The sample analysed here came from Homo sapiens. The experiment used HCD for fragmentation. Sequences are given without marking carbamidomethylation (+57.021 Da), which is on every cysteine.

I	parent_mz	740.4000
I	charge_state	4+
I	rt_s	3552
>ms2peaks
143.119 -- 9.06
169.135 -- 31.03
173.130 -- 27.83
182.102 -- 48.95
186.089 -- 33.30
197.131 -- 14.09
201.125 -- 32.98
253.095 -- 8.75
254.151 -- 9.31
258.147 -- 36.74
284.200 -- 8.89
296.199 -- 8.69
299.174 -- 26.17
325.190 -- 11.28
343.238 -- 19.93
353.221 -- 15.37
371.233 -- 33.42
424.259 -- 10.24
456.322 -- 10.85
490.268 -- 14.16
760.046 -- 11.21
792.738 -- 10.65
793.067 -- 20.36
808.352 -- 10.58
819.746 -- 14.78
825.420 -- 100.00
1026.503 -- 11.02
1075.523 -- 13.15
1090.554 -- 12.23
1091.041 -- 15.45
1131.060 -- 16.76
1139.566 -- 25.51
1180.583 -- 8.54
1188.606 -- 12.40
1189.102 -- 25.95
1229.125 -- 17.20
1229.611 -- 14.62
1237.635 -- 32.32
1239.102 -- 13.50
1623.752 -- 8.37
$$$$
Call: ISLGLPVGAVIN[Deamidated]CADNTGAKNLYIISVKG
Assignment confidence: 0.15
Could also be: ISLGLPVGAVINCADN[Deamidated]TGAKNLYIISVKG (confidence 0.15); ISLGLPVGAVINCADNTGAKN[Deamidated]LYIISVKG (confidence 0.15); ISLGLPVGAVINCADNTGAKNLYIISVKG isolated at M+1 (confidence 0.10)
Annotation (first sequence): 173.130 is a(2) | 201.125 is b(2) | 296.199 is b(3)-H2O | 353.221 is b(4)-H2O | 371.233 is b(4) | 1090.554 is b(22)++ | 1229.125 is y(24)-H2O++